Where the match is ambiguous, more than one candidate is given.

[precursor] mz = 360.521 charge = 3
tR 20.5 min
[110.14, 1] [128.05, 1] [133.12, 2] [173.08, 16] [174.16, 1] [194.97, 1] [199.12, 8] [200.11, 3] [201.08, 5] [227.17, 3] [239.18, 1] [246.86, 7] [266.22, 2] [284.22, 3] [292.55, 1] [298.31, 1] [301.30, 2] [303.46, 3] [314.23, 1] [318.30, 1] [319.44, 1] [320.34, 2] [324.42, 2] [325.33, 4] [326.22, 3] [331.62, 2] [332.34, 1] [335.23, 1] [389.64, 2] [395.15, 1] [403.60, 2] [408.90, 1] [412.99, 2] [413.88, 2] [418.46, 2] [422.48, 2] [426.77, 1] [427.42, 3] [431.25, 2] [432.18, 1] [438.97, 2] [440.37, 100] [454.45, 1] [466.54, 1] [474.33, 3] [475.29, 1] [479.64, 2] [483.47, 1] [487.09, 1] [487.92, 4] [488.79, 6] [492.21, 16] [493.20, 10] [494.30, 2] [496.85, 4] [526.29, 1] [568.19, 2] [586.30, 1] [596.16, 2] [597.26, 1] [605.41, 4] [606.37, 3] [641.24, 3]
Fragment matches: 173.08 a2 | 201.08 b2 | 440.37 y7^2 | 496.85 y8^2 | 641.24 y5
Leading candidate: SITHDIEEK(+8.01)
Assignment confidence: 99%
Other contenders: none close
Mods: a heavy SILAC label on K9
Molecular formula: C39[13C]6H74N10[15N]2O18
Monoisotopic mass: 1078.5386 Da
Cleavages seen: 3 of 8
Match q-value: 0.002
Source protein: Septin-9 (SEPTIN9, Q9UHD8)
Location: 344-352
Precursor neutral mass: 1078.541 Da
Order not shown by the fragments: T3-H4, D5-K9

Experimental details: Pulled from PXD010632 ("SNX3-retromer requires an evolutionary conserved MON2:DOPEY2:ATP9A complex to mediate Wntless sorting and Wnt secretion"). Sample organism: Homo sapiens. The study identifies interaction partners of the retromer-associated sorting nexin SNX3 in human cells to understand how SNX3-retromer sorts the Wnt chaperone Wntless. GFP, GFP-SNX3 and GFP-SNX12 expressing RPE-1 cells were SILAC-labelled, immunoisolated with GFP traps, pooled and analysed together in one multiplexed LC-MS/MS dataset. Recorded for this sample: strain: RPE-1; material: cell lysate; extract: GFP nanotrap immunoprecipitation; silac channels: GFP (light), GFP-SNX3 (medium), GFP-SNX12 (heavy). Proteolytic enzyme: trypsin. Data were collected with CID fragmentation on LTQ Orbitrap Velos. Fragment m/z values are accurate only to about 0.5.